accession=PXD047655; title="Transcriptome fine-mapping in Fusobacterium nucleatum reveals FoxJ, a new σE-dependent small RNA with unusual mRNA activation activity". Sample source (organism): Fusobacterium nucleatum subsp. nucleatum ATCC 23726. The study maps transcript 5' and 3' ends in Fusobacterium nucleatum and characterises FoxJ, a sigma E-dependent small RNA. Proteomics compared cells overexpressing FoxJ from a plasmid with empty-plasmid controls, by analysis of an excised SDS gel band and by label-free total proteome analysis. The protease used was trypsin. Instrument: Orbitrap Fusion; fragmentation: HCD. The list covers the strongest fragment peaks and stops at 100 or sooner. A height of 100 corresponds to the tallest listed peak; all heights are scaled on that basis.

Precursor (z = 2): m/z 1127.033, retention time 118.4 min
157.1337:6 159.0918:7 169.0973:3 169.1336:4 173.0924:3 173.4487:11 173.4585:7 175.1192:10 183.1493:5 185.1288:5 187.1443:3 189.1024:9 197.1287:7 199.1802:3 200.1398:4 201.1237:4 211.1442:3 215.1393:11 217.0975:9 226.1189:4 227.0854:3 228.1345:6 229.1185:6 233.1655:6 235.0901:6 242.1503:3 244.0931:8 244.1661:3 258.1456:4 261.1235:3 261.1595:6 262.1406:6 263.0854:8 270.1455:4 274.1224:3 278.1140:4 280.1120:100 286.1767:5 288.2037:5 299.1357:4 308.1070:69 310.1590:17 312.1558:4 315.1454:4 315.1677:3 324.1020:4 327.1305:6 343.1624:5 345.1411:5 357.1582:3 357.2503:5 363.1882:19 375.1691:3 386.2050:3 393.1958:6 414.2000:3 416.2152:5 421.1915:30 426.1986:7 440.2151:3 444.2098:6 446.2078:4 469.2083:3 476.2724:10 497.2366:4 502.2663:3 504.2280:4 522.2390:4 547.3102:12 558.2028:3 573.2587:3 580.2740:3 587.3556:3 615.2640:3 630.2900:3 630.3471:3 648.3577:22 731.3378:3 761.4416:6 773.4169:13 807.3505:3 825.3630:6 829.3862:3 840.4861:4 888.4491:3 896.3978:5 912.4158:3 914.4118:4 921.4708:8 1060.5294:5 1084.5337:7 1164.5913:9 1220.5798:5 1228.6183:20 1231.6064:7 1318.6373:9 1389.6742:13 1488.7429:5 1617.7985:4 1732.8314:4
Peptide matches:
#1 C(+57.02)FITN(+0.98)GAVASFYC(+57.02)ITAITDK (prob. 90%)
Modified residues: carbamidomethylation on C1, deamidation on N5 and carbamidomethylation on C13 | Formula: C100H153N23O32S2 | Calculated mass: 2252.0493 Da | Bond coverage: 15 of 19 | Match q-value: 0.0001 | Protein: Acyl-CoA dehydrogenase, C-terminal domain protein (acdA, D5REL3) | Organism: Fusobacterium nucleatum | Neutral mass: 2252.051 Da | Order taken from the database: C1-F2, N5-A7, D19-K20
Peak identities: 157.13 -> AI-CO internal, 173.09 -> TA internal, 185.13 -> AI internal, 187.14 -> IT-CO internal, 197.13 -> IT-H2O internal, 215.14 -> IT internal, 228.13 -> GAV internal, 233.17 -> FI-CO internal, 242.15 -> AVA internal, 244.09 -> N(+0.98)GA internal, 258.15 -> VAS internal, 261.16 -> FI internal, 262.14 -> y2, 274.12 -> C(+57.02)I internal, 280.11 -> a2, 286.18 -> ITA internal, 308.11 -> b2, 324.10 -> YC(+57.02) internal, 343.16 -> N(+0.98)GAV internal, 345.14 -> TN(+0.98)GA internal, 357.16 -> C(+57.02)IT-H2O internal, 363.19 -> y3, 375.17 -> C(+57.02)IT internal, 393.20 -> a3, 421.19 -> b3, 446.21 -> C(+57.02)ITA internal, 469.21 -> ASFY internal, 476.27 -> y4, 504.23 -> b4-H2O, 522.24 -> b4, 547.31 -> y5, 558.20 -> SFYC(+57.02) internal, 630.35 -> y6-H2O, 648.36 -> y6, 761.44 -> y7, 921.47 -> y8, 1084.53 -> y9, 1231.61 -> y10, 1318.64 -> y11, 1389.67 -> y12, 1488.74 -> y13